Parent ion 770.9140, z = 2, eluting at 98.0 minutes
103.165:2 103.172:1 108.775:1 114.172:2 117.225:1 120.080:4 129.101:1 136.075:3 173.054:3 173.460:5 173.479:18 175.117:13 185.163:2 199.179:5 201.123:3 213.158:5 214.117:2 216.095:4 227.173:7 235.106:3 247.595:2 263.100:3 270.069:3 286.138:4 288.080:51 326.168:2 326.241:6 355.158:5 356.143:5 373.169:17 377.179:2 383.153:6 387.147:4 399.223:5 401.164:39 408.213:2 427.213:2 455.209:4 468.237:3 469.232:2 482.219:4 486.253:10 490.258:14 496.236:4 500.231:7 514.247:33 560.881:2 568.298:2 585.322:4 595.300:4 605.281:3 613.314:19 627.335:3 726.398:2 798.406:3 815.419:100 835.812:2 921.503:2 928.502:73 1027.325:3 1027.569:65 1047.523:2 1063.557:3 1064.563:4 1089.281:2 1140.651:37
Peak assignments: y1+ = 175.12; y3+ = 377.18; y4+ = 490.26; y5+ = 605.28; y7+ = 815.42; y7++ = 408.21; y8+ = 928.50; y9+ = 1027.57; y10+ = 1140.65; b2+ = 173.05; b3+ = 288.08; b4+ = 401.16; b5+ = 514.25; b6+ = 613.31; b7+ = 726.40; b3-H2O+ = 270.07; b4-H2O+ = 383.15; b5-H2O+ = 496.24; b6-H2O+ = 595.30; a4+ = 373.17; a5+ = 486.25; a6+ = 585.32; internal LV-CO = 185.16; internal IL-CO = 199.18; internal LS = 201.12; internal LV = 213.16; internal IL = 227.17; internal GDI = 286.14; internal PLD = 326.17; internal ILV = 326.24; internal GDIL = 399.22
Assignment: DGDILVLPLDLSDR
Certainty: almost certain, 99%
Modifications: none; Molecular formula: C67H113N17O24; Calculated mass: 1539.8144 Da; Precursor error: -0.6 ppm; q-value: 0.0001; Organism: Labeo rohita; Observed mass: 1539.813 Da; Stretches of unproven order: D1-G2, P8-L9, S12-D13

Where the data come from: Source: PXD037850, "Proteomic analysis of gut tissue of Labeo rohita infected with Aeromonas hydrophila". The sample material stems from Labeo rohita. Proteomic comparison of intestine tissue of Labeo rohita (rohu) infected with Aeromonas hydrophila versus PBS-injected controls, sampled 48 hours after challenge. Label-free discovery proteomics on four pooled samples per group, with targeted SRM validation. The sample: material: intestine tissue; treatment: vehicle (PBS injection); time: 48 hours post infection. Digestion enzyme: trypsin. For these measurements the instrument was Orbitrap Fusion and fragmentation was done by HCD.